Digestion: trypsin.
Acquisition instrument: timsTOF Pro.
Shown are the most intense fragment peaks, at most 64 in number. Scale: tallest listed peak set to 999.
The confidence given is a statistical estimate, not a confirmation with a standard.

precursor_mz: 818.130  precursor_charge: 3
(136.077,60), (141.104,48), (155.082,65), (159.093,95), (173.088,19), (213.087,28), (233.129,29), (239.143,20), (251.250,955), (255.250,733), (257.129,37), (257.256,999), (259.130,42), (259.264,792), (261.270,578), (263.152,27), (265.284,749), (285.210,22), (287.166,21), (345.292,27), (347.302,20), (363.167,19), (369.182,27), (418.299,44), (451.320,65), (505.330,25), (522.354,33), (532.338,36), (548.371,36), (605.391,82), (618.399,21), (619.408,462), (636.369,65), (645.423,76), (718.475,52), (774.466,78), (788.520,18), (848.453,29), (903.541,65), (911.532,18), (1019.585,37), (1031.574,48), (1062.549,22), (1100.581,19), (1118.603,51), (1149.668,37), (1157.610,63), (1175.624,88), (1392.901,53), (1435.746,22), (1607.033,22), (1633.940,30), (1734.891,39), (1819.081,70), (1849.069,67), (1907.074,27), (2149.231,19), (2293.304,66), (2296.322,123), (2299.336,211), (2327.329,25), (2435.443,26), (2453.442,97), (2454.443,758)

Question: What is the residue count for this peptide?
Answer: Length: 16 residues.

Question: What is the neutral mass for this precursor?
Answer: 2451.368 Da = 3 × (m/z − 1.00728).

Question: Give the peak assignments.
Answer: 619.408 (y3) | 159.093 (imm W) | 1175.624 (b8) | 774.466 (b4) | 645.423 (b3) | 451.320 (y1) | 1157.610 (b8-H2O) | 136.077 (imm Y) | 718.475 (y4) | 1118.603 (b7) | 1031.574 (b6) | 1734.891 (b12) | 532.338 (b2) | 522.354 (y2) | 505.330 (y2-NH3) | 1435.746 (b10) | 1100.581 (b7-H2O)

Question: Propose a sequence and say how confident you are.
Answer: [+304.2071]-QVIEEQSGPYIWVPAK[+304.2071] - almost certain
Probably co-isolated: [+304.2071]-ISMPDVDLELK[+304.2071]GPK[+304.2071] [z=3] - 548.371 (y2) | 605.391 (y3) | 636.369 (b3) | 848.453 (b5) | 1062.549 (b7) | 1392.901 (y7) | 1819.081 (y11) | 1907.074 (b12)